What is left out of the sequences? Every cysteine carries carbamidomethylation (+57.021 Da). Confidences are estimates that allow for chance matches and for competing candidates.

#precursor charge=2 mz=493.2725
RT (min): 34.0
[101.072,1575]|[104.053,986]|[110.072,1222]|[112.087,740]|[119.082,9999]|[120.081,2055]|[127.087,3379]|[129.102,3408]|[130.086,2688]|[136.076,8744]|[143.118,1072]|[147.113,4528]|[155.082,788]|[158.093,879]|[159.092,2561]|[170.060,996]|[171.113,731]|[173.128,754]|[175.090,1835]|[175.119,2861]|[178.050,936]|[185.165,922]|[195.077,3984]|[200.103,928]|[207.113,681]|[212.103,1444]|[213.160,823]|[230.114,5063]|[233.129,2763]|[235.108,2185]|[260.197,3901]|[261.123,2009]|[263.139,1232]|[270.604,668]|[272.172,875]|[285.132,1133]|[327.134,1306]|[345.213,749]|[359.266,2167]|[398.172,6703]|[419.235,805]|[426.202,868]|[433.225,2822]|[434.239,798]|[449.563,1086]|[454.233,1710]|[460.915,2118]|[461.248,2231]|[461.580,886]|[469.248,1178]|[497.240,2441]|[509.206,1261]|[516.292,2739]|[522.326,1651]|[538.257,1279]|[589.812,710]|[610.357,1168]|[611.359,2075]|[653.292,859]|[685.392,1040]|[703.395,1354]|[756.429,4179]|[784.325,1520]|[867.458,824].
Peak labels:
136.076,Y immonium
398.172,int AYY
230.114,b(2)
147.113,y(1)
756.429,y(6)
260.197,y(2)
129.102,y(1)-H2O
130.086,y(1)-NH3
497.240,int AYYV
359.266,y(3)
522.326,y(4)
101.072,Q immonium
212.103,b(2)-H2O
685.392,y(5)
426.202,int YYV
867.458,y(7)-NH3
Sequences that fit:
  TQAYYVIK (very strong)
Calculated mass: 984.5280 Da | Mass error: +2.4 ppm | Intensity explained: 39% | Bond coverage: 6 of 7

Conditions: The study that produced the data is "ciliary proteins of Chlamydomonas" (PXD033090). The biological material was derived from Chlamydomonas reinhardtii. Conditions of this sample: strain: 21gr (CC-1690, mt+); genotype: wild type; material: cilia. Protein digestion was performed with trypsin. Instrument = Q Exactive HF; fragmentation = HCD.